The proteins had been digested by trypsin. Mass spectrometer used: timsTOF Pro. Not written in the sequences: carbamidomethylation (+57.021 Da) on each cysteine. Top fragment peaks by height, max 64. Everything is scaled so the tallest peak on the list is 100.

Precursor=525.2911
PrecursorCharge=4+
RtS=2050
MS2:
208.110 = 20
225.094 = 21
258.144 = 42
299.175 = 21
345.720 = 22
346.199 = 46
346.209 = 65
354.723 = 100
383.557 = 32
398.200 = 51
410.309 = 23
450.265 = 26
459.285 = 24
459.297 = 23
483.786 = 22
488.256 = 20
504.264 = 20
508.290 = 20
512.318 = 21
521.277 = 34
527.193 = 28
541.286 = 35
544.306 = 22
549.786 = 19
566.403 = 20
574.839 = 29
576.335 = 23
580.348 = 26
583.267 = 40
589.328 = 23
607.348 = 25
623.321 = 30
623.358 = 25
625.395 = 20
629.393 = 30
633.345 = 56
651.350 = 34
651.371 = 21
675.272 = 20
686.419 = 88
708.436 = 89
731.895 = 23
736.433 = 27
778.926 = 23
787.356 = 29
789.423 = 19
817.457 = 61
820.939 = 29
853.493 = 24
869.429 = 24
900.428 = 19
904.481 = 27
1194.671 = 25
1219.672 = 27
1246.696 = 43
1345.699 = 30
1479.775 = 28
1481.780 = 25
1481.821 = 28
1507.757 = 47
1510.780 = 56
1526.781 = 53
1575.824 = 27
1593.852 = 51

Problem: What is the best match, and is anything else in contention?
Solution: ETGKKPLVFGHSMGGLIAQK
Confidence: 0.99

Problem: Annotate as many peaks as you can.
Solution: y3 = 346.21, y4 = 459.30, y6 = 629.39, y7 = 686.42, y8 = 817.46, y9 = 904.48, y10^2 = 521.28, y11^2 = 549.79, y12^2 = 623.32, y18^3 = 623.36, b5 = 544.31, b11 = 1194.67, b15 = 1526.78, b19^3 = 651.35, y2-NH3 = 258.14, y11-NH3^2 = 541.29, b4-H2O = 398.20, b7-H2O = 736.43, b11-NH3^2 = 589.33

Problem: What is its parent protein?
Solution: Esterase lipase family protein FzeB (fzeB, A0A0H3CDE1), residues 73 to 92.